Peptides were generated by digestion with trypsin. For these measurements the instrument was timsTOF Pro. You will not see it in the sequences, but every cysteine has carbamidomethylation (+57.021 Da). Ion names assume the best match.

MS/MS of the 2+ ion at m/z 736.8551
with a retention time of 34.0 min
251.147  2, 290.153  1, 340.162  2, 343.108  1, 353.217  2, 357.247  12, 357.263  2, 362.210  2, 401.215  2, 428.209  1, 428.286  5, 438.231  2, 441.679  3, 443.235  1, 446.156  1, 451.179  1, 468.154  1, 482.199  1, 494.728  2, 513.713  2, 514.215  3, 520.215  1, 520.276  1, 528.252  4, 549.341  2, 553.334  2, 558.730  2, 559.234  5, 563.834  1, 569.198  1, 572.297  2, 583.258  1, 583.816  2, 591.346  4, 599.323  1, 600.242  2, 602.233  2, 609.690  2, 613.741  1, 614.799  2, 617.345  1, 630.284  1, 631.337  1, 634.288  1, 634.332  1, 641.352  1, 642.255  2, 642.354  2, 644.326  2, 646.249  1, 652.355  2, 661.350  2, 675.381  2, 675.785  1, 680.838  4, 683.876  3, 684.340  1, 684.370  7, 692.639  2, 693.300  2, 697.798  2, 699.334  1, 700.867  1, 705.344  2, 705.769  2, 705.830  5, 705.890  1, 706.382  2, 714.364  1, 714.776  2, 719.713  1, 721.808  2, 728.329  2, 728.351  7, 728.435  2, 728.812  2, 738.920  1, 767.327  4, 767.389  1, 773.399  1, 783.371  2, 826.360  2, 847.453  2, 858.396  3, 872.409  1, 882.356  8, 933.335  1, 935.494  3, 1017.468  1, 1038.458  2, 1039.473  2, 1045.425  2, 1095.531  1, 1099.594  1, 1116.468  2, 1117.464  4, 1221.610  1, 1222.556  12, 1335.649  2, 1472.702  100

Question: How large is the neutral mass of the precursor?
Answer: Mass (neutral) 1471.696 Da, computed as (m/z − 1.00728) × 2.

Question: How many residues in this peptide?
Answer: 13 residues long.

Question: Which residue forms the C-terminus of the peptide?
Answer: K, lysine.

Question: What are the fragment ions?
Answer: 251.147 is b2 | 357.247 is y3 | 428.286 is y4 | 441.679 is b8^2 | 514.215 is b9-18^2 | 520.215 is b5-18 | 558.730 is b10^2 | 591.346 is y5 | 706.382 is y6 | 728.351 is prec-17^2 | 767.327 is b7 | 882.356 is b8 | 935.494 is y8 | 1045.425 is b9 | 1116.468 is b10 | 1222.556 is y11 | 1335.649 is y12 | 1472.702 is prec

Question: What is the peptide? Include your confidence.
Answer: HLGDDTQDYAPLK
Confidence in the match: 99%
Could also be: none close

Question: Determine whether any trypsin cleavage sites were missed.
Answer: Count: 0.

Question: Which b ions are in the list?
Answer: b2, b7, b8, b9 and b10.

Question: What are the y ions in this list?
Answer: y3, y4, y5, y6, y8, y11 and y12.

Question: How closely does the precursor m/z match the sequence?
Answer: Error +0.9 ppm vs. calculated m/z 736.8544.